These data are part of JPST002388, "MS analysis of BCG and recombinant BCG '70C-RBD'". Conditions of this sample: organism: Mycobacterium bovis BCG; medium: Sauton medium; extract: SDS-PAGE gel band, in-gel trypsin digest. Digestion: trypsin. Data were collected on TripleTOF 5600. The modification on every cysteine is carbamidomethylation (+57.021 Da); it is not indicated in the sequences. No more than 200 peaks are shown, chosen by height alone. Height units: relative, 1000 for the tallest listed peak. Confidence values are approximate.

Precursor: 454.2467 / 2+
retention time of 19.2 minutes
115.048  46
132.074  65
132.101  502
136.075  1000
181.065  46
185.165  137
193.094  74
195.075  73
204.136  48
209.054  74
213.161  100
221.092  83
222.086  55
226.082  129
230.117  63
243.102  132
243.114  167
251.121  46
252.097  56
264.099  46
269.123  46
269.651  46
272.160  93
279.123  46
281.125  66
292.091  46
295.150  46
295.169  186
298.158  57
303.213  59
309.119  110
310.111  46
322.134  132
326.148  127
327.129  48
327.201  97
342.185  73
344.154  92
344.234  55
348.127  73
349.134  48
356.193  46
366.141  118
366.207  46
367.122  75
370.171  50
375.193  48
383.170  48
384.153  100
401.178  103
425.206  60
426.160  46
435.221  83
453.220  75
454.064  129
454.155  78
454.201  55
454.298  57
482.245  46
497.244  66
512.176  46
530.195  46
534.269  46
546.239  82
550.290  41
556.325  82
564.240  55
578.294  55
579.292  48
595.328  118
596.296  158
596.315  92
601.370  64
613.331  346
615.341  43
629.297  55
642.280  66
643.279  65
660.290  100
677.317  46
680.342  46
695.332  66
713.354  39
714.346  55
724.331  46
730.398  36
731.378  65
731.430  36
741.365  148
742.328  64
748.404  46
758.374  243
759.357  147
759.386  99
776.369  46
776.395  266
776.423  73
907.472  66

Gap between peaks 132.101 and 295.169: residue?
The difference is 163.068, which corresponds to tyrosine (Y), residue mass 163.063.

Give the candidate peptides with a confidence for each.
LVNQTGYL
ID confidence: strong

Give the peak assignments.
y_1 (132.101); immonium Y (136.075); a_2 (185.165); b_2 (213.161); internal GY (221.092); y_2 (295.169); internal NQT-H2O (326.148); b_3 (327.201); internal NQT (344.154); internal NQTG (401.178); y_4-H2O (435.221); b_6-H2O (595.328); b_6-NH3 (596.296); b_6 (613.331); y_6-H2O (677.317); y_6 (695.332); a_7 (748.404); b_7-H2O (758.374); b_7-NH3 (759.357); b_7 (776.395)

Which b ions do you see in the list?
b2, b3, b6 and b7.

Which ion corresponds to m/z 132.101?
m/z 132.101 is y_1: the last residue (L), charge 1+.

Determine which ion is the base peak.
At m/z 136.075 the ion is immonium Y, which denotes the immonium ion of tyrosine.